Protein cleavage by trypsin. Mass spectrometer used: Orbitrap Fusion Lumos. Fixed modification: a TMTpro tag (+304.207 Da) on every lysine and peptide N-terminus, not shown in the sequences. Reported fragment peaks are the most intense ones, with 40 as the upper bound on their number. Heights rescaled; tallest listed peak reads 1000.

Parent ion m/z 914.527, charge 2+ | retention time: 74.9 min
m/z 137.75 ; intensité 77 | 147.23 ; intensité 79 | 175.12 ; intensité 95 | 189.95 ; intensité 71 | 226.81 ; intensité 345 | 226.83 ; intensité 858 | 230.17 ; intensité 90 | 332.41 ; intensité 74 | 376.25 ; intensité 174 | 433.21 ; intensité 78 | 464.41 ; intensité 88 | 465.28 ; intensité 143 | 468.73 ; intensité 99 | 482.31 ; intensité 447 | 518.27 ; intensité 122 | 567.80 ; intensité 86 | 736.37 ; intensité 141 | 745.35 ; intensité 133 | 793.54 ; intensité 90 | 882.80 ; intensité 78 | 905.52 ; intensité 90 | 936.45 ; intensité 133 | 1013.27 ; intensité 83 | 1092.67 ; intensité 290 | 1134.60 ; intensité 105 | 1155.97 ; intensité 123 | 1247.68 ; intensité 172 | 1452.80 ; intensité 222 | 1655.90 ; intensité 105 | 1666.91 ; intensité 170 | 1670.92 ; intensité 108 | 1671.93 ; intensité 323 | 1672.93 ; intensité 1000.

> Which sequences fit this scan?
ASGTDEAVVLVPPIR (prob. 99%)

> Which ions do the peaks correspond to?
482.31 y4 | 1092.67 y10 | 1452.80 y14 | 376.25 b1 | 1247.68 b10 | 465.28 y4-NH3 | 736.37 b5 | 936.45 b7 | 1134.60 b9 | 175.12 y1 | 905.52 p-H2O(2+) | 793.54 y7

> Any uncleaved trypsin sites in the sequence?
No.

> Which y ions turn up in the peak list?
y1, y4, y7, y10 and y14.

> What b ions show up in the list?
b1, b5, b7, b9 and b10.